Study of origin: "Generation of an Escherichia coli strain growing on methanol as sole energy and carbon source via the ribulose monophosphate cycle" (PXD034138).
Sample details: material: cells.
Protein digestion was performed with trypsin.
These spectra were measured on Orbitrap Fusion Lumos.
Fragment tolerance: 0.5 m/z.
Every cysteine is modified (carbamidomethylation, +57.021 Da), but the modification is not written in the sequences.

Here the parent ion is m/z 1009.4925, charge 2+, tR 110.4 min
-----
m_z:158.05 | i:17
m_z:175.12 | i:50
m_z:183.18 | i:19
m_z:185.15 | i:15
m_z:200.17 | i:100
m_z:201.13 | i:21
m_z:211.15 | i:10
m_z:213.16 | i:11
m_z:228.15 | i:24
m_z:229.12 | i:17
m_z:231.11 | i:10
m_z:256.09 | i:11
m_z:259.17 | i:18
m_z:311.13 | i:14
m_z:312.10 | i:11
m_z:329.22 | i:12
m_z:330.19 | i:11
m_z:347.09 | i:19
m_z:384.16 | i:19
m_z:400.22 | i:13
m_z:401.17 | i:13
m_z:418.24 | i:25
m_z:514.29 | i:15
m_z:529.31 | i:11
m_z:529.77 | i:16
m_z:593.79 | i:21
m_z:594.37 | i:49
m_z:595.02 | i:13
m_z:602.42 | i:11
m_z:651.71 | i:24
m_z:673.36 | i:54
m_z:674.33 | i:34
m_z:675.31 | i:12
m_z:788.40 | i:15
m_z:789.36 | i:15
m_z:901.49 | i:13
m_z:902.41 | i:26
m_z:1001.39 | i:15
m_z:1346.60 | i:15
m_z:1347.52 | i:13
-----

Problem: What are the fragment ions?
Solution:
| m/z | ion |
|---|---|
| 175.12 | y1 |
| 347.09 | y3 |
| 418.24 | y4 |
| 602.42 | y6 |
| 673.36 | y7 |
| 788.40 | y8 |
| 901.49 | y9 |
| 529.77 | y10++ |
| 593.79 | y11++ |
| 228.15 | b2 |
| 158.05 | y1-NH3 |
| 259.17 | y2-NH3 |
| 400.22 | y4-H2O |
| 401.17 | y4-NH3 |
| 514.29 | y5-NH3 |
| 211.15 | b2-NH3 |
| 311.13 | b3-H2O |
| 200.17 | a2 |
| 329.22 | b3 or y3-H2O |

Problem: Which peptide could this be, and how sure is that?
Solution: NITEGSDDERIDAAIAATR, 99%

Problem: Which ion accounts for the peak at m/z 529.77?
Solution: The ion observed at m/z 529.77 is y10++. It represents the last 10 residues (RIDAAIAATR), charge 2+.

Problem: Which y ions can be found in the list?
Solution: y1, y3, y4, y6, y7, y8, y9, y10 and y11.